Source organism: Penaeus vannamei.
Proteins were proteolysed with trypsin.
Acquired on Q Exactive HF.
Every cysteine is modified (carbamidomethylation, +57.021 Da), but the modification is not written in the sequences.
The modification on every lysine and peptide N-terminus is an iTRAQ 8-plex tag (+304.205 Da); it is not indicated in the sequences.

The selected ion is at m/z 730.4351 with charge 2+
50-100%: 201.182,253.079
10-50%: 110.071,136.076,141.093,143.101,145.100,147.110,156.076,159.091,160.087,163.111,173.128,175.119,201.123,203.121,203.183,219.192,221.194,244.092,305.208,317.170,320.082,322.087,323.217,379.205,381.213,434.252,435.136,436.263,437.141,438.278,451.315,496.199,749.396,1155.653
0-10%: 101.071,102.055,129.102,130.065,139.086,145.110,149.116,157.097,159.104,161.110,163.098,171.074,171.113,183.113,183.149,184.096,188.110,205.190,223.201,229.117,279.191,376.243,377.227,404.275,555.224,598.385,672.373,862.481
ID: ESLDLFK
Probability: 90%
PTMs: only the fixed ones
Formula: C53[13C]14H110N14[15N]2O19
Monoisotopic mass: 1458.8544 Da
Share of listed intensity explained: 8%
Cleavages seen: 4 of 6
Precursor neutral mass: 1458.856 Da
Interpreted peaks: y1 at 451.32, y2 at 598.39, b1 at 434.25, b4 at 749.40, b5 at 862.48, Imm-E at 102.06